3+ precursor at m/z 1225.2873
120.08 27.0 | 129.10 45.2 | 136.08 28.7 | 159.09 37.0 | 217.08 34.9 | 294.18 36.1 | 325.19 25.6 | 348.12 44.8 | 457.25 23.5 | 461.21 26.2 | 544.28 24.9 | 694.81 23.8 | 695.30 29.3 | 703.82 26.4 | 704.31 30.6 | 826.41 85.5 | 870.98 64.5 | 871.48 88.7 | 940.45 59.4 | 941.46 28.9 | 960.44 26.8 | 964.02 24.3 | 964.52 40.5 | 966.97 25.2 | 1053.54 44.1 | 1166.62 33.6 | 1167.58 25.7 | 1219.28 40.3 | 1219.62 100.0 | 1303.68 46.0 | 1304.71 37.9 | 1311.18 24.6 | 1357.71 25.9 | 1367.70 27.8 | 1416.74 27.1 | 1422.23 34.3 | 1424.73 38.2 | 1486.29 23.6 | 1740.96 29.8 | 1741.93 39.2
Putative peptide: SEMLQNKETESELLN[Deamidated]WPVQLHLLNPNASYFK
Reliability: 0.60
Runners-up: SEMLQNKETESELLNWPVQ[Deamidated]LHLLNPNASYFK (0.20); SEMLQNKETESELLNWPVQ[Deamidated]LHILNPNASYFK (0.20)
Measured neutral mass: 3672.840 Da
Assignments for the first candidate: 120.08 (Imm-F), 129.10 (y1-H2O+), 136.08 (Imm-Y), 159.09 (Imm-W), 217.08 (b2+), 294.18 (y2+), 325.19 (internal PVQ), 348.12 (b3+), 457.25 (y3+), 461.21 (b4+), 544.28 (y4+), 694.81 (b12-H2O++), 695.30 (b12-NH3++), 703.82 (b12++), 704.31 (b12++ isotope), 826.41 (y7+), 870.98 (y15++), 871.48 (y15++ isotope), 940.45 (y8+), 960.44 (b8+), 964.02 (y16++), 964.52 (y16++ isotope), 1053.54 (y9+), 1166.62 (y10+), 1219.28 (precursor-H2O+++), 1219.62 (precursor-NH3+++), 1303.68 (y11+), 1357.71 (y23++), 1367.70 (b23++), 1416.74 (y12+), 1422.23 (y24++), 1424.73 (b24++), 1486.29 (y25++), 1740.96 (y15+)

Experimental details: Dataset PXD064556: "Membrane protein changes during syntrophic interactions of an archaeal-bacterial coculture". The study's record names Nitratidesulfovibrio vulgaris str. Hildenborough and Methanococcus maripaludis S2. Sample conditions: treatment: monoculture; material: whole cells; medium: CCMA medium, anaerobic, 37 °C; time: stationary phase. Protein cleavage by trypsin. These are HCD spectra acquired on Orbitrap Exploris 480.